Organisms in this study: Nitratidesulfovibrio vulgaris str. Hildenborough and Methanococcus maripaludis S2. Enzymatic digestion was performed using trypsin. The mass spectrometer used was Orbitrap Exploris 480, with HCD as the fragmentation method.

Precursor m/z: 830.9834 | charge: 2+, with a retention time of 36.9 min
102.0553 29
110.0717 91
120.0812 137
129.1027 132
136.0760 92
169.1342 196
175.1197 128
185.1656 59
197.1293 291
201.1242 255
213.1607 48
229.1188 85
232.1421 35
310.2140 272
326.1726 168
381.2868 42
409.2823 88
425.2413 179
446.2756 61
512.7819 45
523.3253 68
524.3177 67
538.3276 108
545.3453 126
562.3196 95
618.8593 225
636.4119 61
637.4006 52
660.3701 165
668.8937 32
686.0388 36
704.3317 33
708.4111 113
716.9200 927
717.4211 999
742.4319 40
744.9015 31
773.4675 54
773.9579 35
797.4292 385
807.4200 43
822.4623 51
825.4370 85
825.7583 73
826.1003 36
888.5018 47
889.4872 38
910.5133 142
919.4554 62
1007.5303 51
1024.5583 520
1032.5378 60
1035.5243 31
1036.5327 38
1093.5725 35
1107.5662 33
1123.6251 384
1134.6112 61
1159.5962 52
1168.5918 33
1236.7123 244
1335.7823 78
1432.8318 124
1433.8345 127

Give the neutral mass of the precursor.
The neutral mass is 1659.952 Da, from (m/z − 1.00728) × 2.

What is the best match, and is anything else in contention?
DIPVLVNIHDVTLGR 90%

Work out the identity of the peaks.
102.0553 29 none
110.0717 91 Imm-H
120.0812 137 none
129.1027 132 none
136.0760 92 none
169.1342 196 PV-CO internal
175.1197 128 y1
185.1656 59 VL-CO internal
197.1293 291 PV internal
201.1242 255 a2
213.1607 48 VL internal
229.1188 85 b2
232.1421 35 y2
310.2140 272 IPV internal
326.1726 168 b3
381.2868 42 none
409.2823 88 PVLV internal
425.2413 179 b4
446.2756 61 y4
512.7819 45 y9(2+)
523.3253 68 PVLVN internal
524.3177 67 none
538.3276 108 b5
545.3453 126 y5
562.3196 95 y10(2+)
618.8593 225 y11(2+)
636.4119 61 PVLVNI internal
637.4006 52 b6
660.3701 165 y6
668.8937 32 none
686.0388 36 none
704.3317 33 none
708.4111 113 y13-NH3(2+)
716.9200 927 y13(2+)
717.4211 999 y13(2+)+i
742.4319 40 none
744.9015 31 none
773.4675 54 y14(2+)
773.9579 35 none
797.4292 385 y7
807.4200 43 none
822.4623 51 prec-NH3(2+)
825.4370 85 none
825.7583 73 none
826.1003 36 none
888.5018 47 none
889.4872 38 none
910.5133 142 y8
919.4554 62 none
1007.5303 51 y9-NH3
1024.5583 520 y9
1032.5378 60 none
1035.5243 31 none
1036.5327 38 none
1093.5725 35 none
1107.5662 33 none
1123.6251 384 y10
1134.6112 61 none
1159.5962 52 none
1168.5918 33 none
1236.7123 244 y11
1335.7823 78 y12
1432.8318 124 y13
1433.8345 127 y13+i

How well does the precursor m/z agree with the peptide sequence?
With a calculated m/z of 830.9727, the error comes to +12.9 ppm.

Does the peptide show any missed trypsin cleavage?
The peptide contains none.

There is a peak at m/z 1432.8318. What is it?
m/z 1432.8318 is identified as y13, representing the last 13 residues (PVLVNIHDVTLGR), charge 1+.